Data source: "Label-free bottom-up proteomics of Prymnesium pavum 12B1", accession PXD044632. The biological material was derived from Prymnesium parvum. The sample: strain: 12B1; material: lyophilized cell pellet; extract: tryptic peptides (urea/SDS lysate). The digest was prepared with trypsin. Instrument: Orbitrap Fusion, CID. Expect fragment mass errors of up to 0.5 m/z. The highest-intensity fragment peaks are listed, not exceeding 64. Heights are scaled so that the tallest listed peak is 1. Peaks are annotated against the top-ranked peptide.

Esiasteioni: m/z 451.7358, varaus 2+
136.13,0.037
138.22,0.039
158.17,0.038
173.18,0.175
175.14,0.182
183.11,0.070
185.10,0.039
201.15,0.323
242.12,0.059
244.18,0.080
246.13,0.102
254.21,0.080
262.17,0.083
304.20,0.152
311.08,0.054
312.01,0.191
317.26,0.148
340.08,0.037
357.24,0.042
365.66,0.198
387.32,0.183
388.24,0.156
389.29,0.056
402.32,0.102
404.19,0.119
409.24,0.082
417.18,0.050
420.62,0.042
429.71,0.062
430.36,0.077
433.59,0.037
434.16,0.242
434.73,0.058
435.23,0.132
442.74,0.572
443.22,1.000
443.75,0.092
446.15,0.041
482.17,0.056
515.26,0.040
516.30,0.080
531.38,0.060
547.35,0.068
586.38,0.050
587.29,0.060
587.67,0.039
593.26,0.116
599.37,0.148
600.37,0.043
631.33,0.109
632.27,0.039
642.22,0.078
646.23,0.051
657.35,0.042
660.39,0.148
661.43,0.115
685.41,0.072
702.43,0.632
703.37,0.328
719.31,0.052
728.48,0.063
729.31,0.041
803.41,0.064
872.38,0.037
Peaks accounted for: y1 175.14, y2 246.13, y3 317.26, y4 388.24, y5 516.30, y6 631.33, y7 702.43, y8 803.41, y8++ 402.32, b2 201.15, b4 387.32, b5 515.26, b6 586.38, b7 657.35, b8 728.48, y1-NH3 158.17, y7-NH3 685.41, b2-H2O 183.11, b3-H2O 254.21, a2 173.18, a3 244.18, prec-H2O++ 443.22, y4 iso1 389.29, y6 iso1 632.27, y7 iso1 703.37
Candidate: VTADQAAAR
Probability correct: 0.99
PTMs: none | Molecular formula: C36H63N13O14 | Error: -5.2 ppm | Cleavages seen: 8 of 8 | Protein: Uncharacterized protein (AB1Y20_003908, A0AB34J558) | Species: Prymnesium parvum | Neutral mass: 901.457 Da | Order taken from the database: none